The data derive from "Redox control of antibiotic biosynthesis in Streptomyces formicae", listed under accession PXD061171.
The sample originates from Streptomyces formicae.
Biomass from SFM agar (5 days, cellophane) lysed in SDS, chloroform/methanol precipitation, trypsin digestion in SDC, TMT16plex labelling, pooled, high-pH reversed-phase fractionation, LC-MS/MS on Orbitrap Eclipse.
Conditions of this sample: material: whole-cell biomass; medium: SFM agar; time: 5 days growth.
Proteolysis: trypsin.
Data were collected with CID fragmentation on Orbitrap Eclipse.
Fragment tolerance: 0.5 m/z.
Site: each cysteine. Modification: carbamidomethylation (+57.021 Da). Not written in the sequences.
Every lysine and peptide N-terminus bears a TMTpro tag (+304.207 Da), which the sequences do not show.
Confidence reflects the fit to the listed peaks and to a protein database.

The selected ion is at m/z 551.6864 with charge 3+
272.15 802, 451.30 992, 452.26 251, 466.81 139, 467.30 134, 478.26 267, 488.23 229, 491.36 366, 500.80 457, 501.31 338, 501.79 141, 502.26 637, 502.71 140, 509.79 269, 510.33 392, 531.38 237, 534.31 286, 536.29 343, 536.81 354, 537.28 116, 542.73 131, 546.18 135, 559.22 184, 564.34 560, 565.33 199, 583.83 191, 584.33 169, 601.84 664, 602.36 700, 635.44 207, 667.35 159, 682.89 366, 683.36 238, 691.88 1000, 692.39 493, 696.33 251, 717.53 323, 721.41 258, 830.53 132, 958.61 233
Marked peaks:
y_1	451.30
y_1 13C	452.26
y_6^2	466.81
b_7-H2O^2	500.80
b_7^2	509.79
b_8-H2O^2	536.29
y_2	564.34
y_2 13C	565.33
b_9^2	601.84
y_3	635.44
b_4	721.41
Top hit: TTLTPSLALK
Confidence: good
Molecular formula: C63[13C]14H135N13[15N]4O21
Mass error: +0.3 ppm
Share of listed intensity explained: 32%
Species: Streptomyces formicae